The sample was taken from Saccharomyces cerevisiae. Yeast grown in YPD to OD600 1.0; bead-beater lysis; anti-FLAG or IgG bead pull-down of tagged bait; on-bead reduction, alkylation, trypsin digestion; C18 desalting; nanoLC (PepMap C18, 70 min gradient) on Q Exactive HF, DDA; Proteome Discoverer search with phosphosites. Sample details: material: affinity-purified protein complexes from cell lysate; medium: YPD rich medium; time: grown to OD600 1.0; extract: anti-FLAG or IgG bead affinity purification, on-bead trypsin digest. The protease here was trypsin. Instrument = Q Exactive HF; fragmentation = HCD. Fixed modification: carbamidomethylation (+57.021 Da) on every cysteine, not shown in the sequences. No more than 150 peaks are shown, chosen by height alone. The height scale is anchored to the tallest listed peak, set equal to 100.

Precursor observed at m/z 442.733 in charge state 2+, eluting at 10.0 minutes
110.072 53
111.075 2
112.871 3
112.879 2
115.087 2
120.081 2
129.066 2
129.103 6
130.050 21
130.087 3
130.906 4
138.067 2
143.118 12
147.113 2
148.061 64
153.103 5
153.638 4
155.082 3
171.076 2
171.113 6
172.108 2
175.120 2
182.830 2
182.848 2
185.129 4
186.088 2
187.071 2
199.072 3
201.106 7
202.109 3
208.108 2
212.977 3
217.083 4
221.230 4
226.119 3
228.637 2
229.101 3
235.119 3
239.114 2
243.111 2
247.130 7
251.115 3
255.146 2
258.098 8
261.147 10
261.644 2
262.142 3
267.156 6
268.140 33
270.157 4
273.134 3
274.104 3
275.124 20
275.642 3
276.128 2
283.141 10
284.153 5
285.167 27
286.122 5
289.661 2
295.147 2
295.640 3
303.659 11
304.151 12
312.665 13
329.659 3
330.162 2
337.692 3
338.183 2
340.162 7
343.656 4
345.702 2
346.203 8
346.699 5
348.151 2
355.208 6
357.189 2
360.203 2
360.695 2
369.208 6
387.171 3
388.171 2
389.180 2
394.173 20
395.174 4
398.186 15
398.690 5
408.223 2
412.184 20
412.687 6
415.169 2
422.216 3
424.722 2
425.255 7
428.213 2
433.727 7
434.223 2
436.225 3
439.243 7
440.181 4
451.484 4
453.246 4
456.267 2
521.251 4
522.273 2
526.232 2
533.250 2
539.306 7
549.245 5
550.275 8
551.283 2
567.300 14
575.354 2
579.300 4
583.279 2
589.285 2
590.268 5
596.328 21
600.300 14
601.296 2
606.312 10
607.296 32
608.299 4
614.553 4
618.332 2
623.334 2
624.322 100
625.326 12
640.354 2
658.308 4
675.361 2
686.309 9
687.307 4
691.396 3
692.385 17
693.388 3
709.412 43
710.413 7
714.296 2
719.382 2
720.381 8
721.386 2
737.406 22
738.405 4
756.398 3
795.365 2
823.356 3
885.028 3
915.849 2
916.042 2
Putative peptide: QRPGQGLE [secure]
Formula: C36H61N13O13 | Calculated monoisotopic mass: 883.4512 Da | Explained intensity: 57% | Backbone bonds with an ion: 6 of 7 | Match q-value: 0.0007 | Precursor neutral mass: 883.451 Da | Termini: one end was not made by the enzyme
Peak labels:
130.050: y1-H2O
143.118: internal GL-CO
148.061: y1
155.082: internal PG
171.113: internal GL
186.088: internal GQ
243.111: internal GQG
261.147: y2
267.156: b2-H2O
268.140: b2-NH3
275.642: b5-NH3++
283.141: internal PGQ
284.153: b5++
285.167: b2
303.659: b6-H2O++
304.151: b6-NH3++
312.665: b6++
340.162: internal PGQG
360.203: b7-H2O++
360.695: b7-NH3++
369.208: b7++
422.216: b4-NH3
428.213: y4-H2O
433.727: p-H2O++
434.223: p-NH3++
439.243: b4
453.246: internal PGQGL
539.306: a5
550.275: b5-NH3
551.283: b5-NH3 M+1
567.300: b5
583.279: y6-NH3
596.328: a6
600.300: y6
606.312: b6-H2O
607.296: b6-NH3
608.299: b6-NH3 M+1
624.322: b6
625.326: b6 M+1
709.412: a7
710.413: a7 M+1
720.381: b7-NH3
721.386: b7-NH3 M+1
737.406: b7
738.405: b7 M+1
756.398: y7